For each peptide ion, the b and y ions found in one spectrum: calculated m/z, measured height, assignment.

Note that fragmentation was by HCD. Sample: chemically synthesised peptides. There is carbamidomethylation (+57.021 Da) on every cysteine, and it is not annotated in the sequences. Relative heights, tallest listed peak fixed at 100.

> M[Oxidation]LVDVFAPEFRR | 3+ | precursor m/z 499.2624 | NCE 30
922.489 : 2% (y7)
775.421 : 3% (y6)
704.384 : 11% (y5)
674.872 : 23% (y11++)
618.330 : 100% (y10++)
574.291 : 2% (b5)
568.796 : 86% (y9++)
511.283 : 55% (y8++)
475.222 : 1% (b4)
461.748 : 28% (y7++)
388.214 : 11% (y6++)
360.195 : 12% (b3)
352.696 : 13% (y5++)
261.127 : 15% (b2)
239.648 : 5% (y3++)
175.119 : 6% (y1)

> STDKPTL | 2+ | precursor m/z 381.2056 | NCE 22
674.372 : 16% (y6)
630.309 : 20% (b6)
573.324 : 100% (y5)
529.262 : 2% (b5)
458.297 : 9% (y4)
432.209 : 1% (b4)
337.690 : 12% (y6++)
330.202 : 34% (y3)
315.658 : 3% (b6++)
304.114 : 1% (b3)
233.150 : 4% (y2)
189.087 : 35% (b2)
132.102 : 16% (y1)

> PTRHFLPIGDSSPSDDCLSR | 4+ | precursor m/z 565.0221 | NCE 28
1134.605 : 1% (b10)
962.557 : 2% (b8)
949.404 : 33% (y8)
861.908 : 3% (b16++)
852.352 : 42% (y7)
804.394 : 4% (b15++)
765.320 : 36% (y6)
752.420 : 58% (b6)
746.881 : 3% (b14++)
703.365 : 1% (b13++)
654.838 : 41% (b12++)
650.293 : 26% (y5)
639.336 : 12% (b5)
611.322 : 29% (b11++)
567.806 : 36% (b10++)
535.266 : 24% (y4)
518.722 : 4% (y9++)
510.293 : 9% (b9++)
498.256 : 1% (b14+++)
492.268 : 5% (b4)
481.782 : 16% (b8++)
475.206 : 100% (y8++)
425.240 : 18% (b7++)
378.873 : 1% (b10+++)
376.714 : 30% (b6++)
375.235 : 18% (y3)
355.209 : 3% (b3)
325.650 : 3% (y5++)
320.172 : 12% (b5++)
268.136 : 3% (y4++)
262.151 : 17% (y2)
199.108 : 1% (b2)
175.119 : 6% (y1)

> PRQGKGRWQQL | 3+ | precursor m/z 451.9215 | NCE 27
787.421 : 8% (y6)
611.831 : 100% (b10++)
567.336 : 3% (b5)
547.802 : 80% (b9++)
483.773 : 10% (b8++)
458.262 : 1% (y7++)
439.241 : 6% (b4)
390.733 : 6% (b7++)
388.219 : 1% (y3)
382.220 : 2% (b3)
312.682 : 2% (b6++)
284.172 : 12% (b5++)
260.160 : 5% (y2)
254.161 : 6% (b2)
191.614 : 1% (b3++)
132.102 : 21% (y1)

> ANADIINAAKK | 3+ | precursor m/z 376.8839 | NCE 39
872.520 : 4% (y8)
757.493 : 6% (y7)
644.409 : 38% (y6)
598.320 : 2% (b6)
531.325 : 57% (y5)
485.235 : 4% (b5)
417.282 : 30% (y4)
372.151 : 15% (b4)
346.245 : 29% (y3)
275.208 : 51% (y2)
257.124 : 30% (b3)
186.087 : 100% (b2)
147.113 : 31% (y1)

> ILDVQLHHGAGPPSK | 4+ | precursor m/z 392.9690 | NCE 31
1000.532 : 18% (y10)
887.448 : 41% (y9)
750.389 : 89% (y8)
671.847 : 100% (y13++)
614.333 : 91% (y12++)
613.330 : 81% (y7)
571.309 : 22% (b11++)
564.799 : 54% (y11++)
500.770 : 41% (y10++)
485.928 : 4% (y14+++)
485.272 : 45% (y5)
448.234 : 6% (y13+++)
444.228 : 64% (y9++)
428.250 : 52% (y4)
409.891 : 5% (y12+++)
375.698 : 48% (y8++)
342.202 : 26% (b3)
331.198 : 81% (y3)
234.145 : 32% (y2)
227.175 : 29% (b2)
214.629 : 6% (y4++)
147.113 : 56% (y1)

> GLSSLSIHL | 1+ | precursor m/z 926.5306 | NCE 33
795.436 : 12% (b8)
756.425 : 3% (y7)
669.393 : 2% (y6)
658.377 : 2% (b7)
582.361 : 3% (y5)
545.293 : 5% (b6)
469.277 : 13% (y4)
458.261 : 4% (b5)
382.245 : 12% (y3)
345.177 : 5% (b4)
269.161 : 100% (y2)
258.145 : 6% (b3)
171.113 : 4% (b2)

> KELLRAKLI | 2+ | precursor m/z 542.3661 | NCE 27
955.630 : 54% (y8)
839.546 : 29% (b7)
826.587 : 57% (y7)
711.451 : 9% (b6)
476.819 : 100% (b8++)
420.277 : 30% (b7++)
245.186 : 18% (y2)
132.102 : 9% (y1)

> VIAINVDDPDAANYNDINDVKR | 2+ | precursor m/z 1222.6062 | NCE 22
1933.889 : 2% (y17)
1719.793 : 10% (y15)
1700.776 : 4% (b16)
1604.766 : 65% (y14)
1507.714 : 2% (y13)
1471.706 : 2% (b14)
1392.687 : 17% (y12)
1321.650 : 6% (y11)
1308.643 : 2% (b13)
1250.612 : 8% (y10)
1194.600 : 8% (b12)
1136.569 : 5% (y9)
1123.563 : 4% (b11)
1116.530 : 16% (y20++)
1081.011 : 9% (y19++)
1052.526 : 14% (b10)
1024.469 : 10% (y18++)
973.506 : 5% (y8)
967.448 : 4% (y17++)
917.914 : 1% (y16++)
860.400 : 5% (y15++)
859.463 : 4% (y7)
840.446 : 100% (b8)
802.887 : 10% (y14++)
744.436 : 16% (y6)
725.419 : 24% (b7)
631.352 : 7% (y5)
610.392 : 16% (b6)
517.309 : 3% (y4)
511.324 : 10% (b5)
402.282 : 17% (y3)
397.281 : 11% (b4)
303.214 : 3% (y2)
284.197 : 12% (b3)
213.160 : 3% (b2)
175.119 : 10% (y1)

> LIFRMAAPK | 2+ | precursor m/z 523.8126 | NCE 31
933.534 : 7% (y8)
820.450 : 35% (y7)
803.460 : 100% (b7)
732.423 : 9% (b6)
467.271 : 7% (y8++)
244.166 : 72% (y2)
227.175 : 10% (b2)
147.113 : 30% (y1)

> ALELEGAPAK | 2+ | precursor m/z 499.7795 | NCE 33
814.430 : 77% (y8)
685.388 : 58% (y7)
572.304 : 46% (y6)
443.261 : 51% (y5)
386.240 : 8% (y4)
343.198 : 3% (y7++)
315.203 : 100% (y3)
314.171 : 32% (b3)
218.150 : 6% (y2)
185.128 : 80% (b2)
147.113 : 28% (y1)

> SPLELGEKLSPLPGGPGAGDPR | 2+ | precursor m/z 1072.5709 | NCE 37
1604.839 : 1% (y17)
1418.789 : 1% (b14)
1418.775 : 1% (y15)
1290.680 : 3% (y14)
1177.596 : 5% (y13)
1090.564 : 6% (y12)
1054.578 : 2% (b10)
967.546 : 4% (b9)
880.427 : 6% (y10)
854.462 : 2% (b8)
726.367 : 4% (b7)
726.353 : 4% (y8)
597.324 : 3% (b6)
540.303 : 3% (b5)
427.219 : 13% (b4)
387.199 : 5% (y3)
298.176 : 8% (b3)
272.172 : 100% (y2)
185.092 : 5% (b2)
175.119 : 11% (y1)

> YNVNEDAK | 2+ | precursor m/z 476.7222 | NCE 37
789.374 : 28% (y7)
675.331 : 43% (y6)
576.262 : 58% (y5)
462.219 : 29% (y4)
377.182 : 4% (b3)
333.177 : 47% (y3)
278.114 : 69% (b2)
218.150 : 100% (y2)
147.113 : 37% (y1)